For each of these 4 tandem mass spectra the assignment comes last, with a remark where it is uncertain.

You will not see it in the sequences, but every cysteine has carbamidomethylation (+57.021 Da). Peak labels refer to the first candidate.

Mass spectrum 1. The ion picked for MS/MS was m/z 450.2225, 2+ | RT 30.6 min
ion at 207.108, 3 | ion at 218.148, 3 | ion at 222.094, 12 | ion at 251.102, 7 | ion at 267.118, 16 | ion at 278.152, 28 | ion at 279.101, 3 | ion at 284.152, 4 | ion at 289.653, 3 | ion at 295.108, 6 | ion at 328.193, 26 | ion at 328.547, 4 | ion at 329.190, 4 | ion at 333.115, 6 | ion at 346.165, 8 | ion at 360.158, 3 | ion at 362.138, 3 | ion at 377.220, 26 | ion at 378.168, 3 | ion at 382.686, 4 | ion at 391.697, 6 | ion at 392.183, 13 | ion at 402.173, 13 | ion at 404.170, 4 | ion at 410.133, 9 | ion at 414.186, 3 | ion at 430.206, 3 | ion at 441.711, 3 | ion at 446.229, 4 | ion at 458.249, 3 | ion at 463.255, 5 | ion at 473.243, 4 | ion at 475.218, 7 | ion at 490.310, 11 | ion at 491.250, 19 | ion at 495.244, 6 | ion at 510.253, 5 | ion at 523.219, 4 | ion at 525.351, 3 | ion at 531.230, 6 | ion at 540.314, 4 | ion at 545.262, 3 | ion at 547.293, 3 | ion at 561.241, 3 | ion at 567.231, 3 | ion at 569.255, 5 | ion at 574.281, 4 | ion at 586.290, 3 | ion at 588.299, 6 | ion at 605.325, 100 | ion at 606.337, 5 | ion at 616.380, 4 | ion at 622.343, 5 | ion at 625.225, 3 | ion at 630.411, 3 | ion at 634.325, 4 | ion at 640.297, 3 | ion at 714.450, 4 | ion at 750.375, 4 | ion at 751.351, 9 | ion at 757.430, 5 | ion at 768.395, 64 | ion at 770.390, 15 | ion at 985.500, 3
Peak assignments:
y5: 605.325
y6: 768.395
y2: 278.152
y3: 377.220
int YDIV: 491.250
a2: 267.118
y4: 490.310
y6-NH3: 751.351
b3: 410.133
b2: 295.108
y5-NH3: 588.299
b4: 523.219
y6-H2O: 750.375
parent-NH3++: 441.711
What it could be: {"MYDIVMK": "99%"}
Modifications: none; Chemical formula: C40H66N8O11S2; Explained intensity: 54%; Neutral mass: 898.430 Da

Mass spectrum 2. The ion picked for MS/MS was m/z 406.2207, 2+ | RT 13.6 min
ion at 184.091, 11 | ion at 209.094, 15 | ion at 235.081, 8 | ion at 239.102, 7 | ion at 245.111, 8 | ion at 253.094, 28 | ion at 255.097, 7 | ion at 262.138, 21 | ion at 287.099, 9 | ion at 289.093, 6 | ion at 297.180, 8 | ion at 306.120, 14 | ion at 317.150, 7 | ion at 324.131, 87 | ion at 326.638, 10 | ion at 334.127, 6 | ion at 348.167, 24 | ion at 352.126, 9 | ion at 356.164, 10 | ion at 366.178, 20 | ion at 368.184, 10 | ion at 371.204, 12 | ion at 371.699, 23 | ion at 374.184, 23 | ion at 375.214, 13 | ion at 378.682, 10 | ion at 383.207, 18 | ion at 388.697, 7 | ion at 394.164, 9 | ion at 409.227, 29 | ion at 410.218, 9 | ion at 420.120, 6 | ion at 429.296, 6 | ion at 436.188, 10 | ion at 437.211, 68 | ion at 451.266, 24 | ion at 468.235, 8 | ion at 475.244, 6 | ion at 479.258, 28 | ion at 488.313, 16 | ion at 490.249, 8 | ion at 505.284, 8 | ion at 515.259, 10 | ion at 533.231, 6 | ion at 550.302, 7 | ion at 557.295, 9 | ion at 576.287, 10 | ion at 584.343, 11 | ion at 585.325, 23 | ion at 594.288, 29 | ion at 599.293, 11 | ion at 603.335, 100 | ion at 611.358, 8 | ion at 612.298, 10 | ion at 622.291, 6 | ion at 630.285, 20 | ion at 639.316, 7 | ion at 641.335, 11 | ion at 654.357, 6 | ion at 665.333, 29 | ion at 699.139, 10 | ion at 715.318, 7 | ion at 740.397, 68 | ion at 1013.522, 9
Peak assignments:
y5: 603.335
b3: 324.131
b4: 437.211
y6: 740.397
b6: 665.333
int HD: 253.094
y5-H2O: 585.325
y2: 262.138
int HDL: 366.178
y4: 488.313
b3-H2O: 306.120
y2-NH3: 245.111
b5: 550.302
What it could be: {"AHDLLDK": "99%"}
Modifications: none; Chemical formula: C35H58N10O12; Explained intensity: 46%; Neutral mass: 810.427 Da

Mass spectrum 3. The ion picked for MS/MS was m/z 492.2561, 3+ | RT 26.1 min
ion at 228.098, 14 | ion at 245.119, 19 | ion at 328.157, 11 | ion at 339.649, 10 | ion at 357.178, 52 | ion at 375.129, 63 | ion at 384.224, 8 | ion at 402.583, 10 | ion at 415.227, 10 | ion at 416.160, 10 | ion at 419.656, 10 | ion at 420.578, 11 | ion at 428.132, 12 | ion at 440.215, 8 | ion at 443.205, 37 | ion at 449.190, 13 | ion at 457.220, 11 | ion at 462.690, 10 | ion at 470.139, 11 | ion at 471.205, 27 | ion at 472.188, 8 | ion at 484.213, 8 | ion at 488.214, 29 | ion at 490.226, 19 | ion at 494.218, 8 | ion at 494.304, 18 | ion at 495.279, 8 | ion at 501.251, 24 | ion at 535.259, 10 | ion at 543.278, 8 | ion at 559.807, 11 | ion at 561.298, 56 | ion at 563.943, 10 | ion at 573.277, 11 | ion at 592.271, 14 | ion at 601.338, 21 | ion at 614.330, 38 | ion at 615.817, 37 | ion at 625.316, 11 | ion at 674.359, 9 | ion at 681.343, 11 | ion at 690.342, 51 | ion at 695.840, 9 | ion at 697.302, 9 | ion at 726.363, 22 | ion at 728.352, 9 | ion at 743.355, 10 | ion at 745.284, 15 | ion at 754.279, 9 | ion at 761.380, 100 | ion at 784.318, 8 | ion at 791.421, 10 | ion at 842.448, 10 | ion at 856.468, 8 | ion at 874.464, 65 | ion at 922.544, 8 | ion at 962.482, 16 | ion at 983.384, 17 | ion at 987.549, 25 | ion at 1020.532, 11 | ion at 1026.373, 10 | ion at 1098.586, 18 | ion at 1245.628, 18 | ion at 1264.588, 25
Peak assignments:
y7: 761.380
y8: 874.464
y5: 561.298
int NEL: 357.178
y6: 690.342
y11++: 615.817
b4: 488.214
y9: 987.549
y10-H2O: 1098.586
y12++: 681.343
What it could be: {"LMNELIAEGKNDK": "99%"}
Modifications: none; Chemical formula: C62H107N17O22S; Explained intensity: 37%; Neutral mass: 1473.746 Da

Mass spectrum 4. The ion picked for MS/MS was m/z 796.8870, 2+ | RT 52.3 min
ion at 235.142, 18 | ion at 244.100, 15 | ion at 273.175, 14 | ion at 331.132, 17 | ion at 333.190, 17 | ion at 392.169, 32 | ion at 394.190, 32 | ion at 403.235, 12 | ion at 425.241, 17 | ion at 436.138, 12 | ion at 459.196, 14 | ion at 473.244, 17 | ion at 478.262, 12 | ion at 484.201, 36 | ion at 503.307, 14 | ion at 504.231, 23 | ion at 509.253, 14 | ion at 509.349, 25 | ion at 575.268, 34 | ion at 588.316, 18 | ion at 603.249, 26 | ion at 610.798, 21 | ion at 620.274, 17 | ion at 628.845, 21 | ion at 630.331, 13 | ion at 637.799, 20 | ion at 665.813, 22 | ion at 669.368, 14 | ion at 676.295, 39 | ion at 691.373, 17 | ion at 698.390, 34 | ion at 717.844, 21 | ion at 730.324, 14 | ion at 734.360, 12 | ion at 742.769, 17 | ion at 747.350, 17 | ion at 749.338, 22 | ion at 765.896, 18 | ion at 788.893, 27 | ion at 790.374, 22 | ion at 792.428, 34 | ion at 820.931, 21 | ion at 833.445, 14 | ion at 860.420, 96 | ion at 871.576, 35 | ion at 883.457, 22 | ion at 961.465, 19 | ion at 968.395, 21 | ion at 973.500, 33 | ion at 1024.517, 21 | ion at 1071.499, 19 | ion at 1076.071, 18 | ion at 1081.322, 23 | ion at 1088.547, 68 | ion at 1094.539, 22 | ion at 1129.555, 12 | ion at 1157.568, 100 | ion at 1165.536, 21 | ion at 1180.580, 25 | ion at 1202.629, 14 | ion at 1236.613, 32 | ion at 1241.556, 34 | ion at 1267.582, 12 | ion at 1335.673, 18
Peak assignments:
y7: 860.420
y9: 1088.547
y5: 676.295
y8: 973.500
b3: 392.169
y9-NH3: 1071.499
y2: 333.190
y6: 747.350
b5: 620.274
y6-NH3: 730.324
y8-H2O++: 478.262
What it could be: {"LM[Oxidation]MLDILANNDWK": "50%", "LMM[Oxidation]LDILANNDWK": "35%"}
Same sequence; the site is what is uncertain.
Neutral mass: 1591.759 Da

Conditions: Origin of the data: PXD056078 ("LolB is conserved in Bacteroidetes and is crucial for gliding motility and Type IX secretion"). Material from Flavobacterium johnsoniae was analysed. Proteolysis was carried out with trypsin. Run on timsTOF Pro.